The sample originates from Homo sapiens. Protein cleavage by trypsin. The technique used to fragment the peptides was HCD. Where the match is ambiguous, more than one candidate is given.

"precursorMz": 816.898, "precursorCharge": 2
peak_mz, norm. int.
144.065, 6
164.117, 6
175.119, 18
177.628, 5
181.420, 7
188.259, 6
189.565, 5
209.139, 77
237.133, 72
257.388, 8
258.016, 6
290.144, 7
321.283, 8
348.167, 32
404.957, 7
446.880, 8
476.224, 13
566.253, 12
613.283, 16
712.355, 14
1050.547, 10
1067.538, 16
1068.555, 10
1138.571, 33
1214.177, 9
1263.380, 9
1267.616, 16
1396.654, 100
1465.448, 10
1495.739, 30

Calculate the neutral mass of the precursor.
Subtract 1.00728 from the m/z and multiply the result by 2: 1631.781 Da.

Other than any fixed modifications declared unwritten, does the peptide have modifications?
No.

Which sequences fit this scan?
HVEEAQQVVHWDR, probability 0.99

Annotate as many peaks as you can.
1396.654 = y_11, 209.139 = a_2, 237.133 = b_2, 1138.571 = y_9, 348.167 = b_3-H2O, 1495.739 = y_12, 175.119 = y_1, 1267.616 = y_10, 613.283 = y_4, 1067.538 = y_8, 712.355 = y_5, 476.224 = y_3, 566.253 = b_5, 290.144 = y_2

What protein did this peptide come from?
Matrix remodeling-associated protein 8 (MXRA8, Q9BRK3), residues 197 to 209.

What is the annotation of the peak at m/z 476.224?
The ion y_3 accounts for m/z 476.224: the last 3 residues (WDR), charge 1+.

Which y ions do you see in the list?
y1, y2, y3, y4, y5, y8, y9, y10, y11 and y12.